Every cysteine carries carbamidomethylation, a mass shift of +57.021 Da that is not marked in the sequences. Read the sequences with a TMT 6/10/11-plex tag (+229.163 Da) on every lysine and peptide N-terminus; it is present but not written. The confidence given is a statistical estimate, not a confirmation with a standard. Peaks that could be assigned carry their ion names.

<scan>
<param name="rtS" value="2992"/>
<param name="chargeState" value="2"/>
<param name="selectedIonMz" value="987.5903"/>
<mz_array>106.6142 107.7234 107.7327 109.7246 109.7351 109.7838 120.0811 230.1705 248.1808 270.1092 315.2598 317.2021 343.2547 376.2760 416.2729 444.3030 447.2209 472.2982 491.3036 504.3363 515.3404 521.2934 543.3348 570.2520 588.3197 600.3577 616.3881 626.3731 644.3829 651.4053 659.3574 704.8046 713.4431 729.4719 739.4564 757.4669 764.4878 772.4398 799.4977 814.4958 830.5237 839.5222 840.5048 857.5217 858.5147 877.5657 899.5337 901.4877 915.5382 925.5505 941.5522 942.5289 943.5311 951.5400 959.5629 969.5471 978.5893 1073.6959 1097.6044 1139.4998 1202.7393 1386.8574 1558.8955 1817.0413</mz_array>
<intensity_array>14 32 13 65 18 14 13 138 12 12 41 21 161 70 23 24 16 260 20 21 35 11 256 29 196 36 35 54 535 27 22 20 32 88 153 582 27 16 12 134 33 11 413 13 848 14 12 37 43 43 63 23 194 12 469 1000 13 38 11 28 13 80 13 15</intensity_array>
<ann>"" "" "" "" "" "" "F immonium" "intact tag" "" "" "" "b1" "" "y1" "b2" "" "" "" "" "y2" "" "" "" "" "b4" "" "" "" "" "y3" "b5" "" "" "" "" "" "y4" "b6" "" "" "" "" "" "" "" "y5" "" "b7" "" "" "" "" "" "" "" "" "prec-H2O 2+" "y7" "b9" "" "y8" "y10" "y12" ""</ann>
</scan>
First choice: SVGN[Deamidated]AIEPVILFQK
ID confidence: fairly high
Other candidates: none found
Chemical formula: C86[13C]8H154N18[15N]2O25
Error: +2.9 ppm
Explained intensity: 12%
Cleavages seen: 11 of 13
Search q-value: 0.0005
Protein: Microtubule-associated protein 1B (Map1b, P15205)
Residues: 401-414
Taxon: Rattus norvegicus
Measured neutral mass: 1973.166 Da
Residues whose order the peaks leave open: G3-N4, P8-V9

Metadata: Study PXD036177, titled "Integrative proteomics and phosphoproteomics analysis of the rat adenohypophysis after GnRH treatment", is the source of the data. Sample source (organism): Rattus norvegicus. Digestion protease: trypsin. How were the spectra acquired? On Q Exactive HF, using HCD.